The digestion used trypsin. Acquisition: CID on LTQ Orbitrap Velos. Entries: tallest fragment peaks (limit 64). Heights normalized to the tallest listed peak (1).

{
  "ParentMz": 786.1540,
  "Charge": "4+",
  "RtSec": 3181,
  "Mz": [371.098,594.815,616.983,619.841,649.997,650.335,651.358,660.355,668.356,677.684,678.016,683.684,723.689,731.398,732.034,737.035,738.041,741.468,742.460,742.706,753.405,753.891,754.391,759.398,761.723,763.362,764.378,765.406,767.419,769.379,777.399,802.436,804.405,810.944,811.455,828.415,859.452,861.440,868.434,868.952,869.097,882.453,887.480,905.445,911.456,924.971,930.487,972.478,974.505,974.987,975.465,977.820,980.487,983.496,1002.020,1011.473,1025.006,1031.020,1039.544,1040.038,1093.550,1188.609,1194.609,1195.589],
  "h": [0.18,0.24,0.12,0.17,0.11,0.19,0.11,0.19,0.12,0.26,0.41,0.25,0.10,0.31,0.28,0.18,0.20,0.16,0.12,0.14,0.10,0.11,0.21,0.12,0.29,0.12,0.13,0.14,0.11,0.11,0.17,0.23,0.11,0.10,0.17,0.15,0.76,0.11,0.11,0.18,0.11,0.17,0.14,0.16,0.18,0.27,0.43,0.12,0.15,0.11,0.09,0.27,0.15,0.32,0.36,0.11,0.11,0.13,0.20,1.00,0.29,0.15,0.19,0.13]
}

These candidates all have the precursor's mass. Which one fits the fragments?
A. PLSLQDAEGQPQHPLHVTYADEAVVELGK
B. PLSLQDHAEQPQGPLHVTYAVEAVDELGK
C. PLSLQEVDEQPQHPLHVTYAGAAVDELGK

The peptide is PLSLQEVDEQPQHPLHVTYAGAAVDELGK (C).

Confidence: high
Fragment ions: 616.983 -> b16(3+), 649.997 -> b17(3+), 650.335 -> b17(3+)+i, 660.355 -> y6, 668.356 -> b6, 683.684 -> b18(3+), 731.398 -> y7, 738.041 -> b19(3+), 761.723 -> b20(3+), 767.419 -> b7, 802.436 -> y8, 804.405 -> b22(3+), 859.452 -> y9, 868.434 -> y24(3+), 882.453 -> b8, 924.971 -> b16(2+), 930.487 -> y10, 974.505 -> b17(2+), 977.820 -> y27(3+), 1002.020 -> y19(2+), 1025.006 -> b18(2+), 1093.550 -> y11, 1194.609 -> y12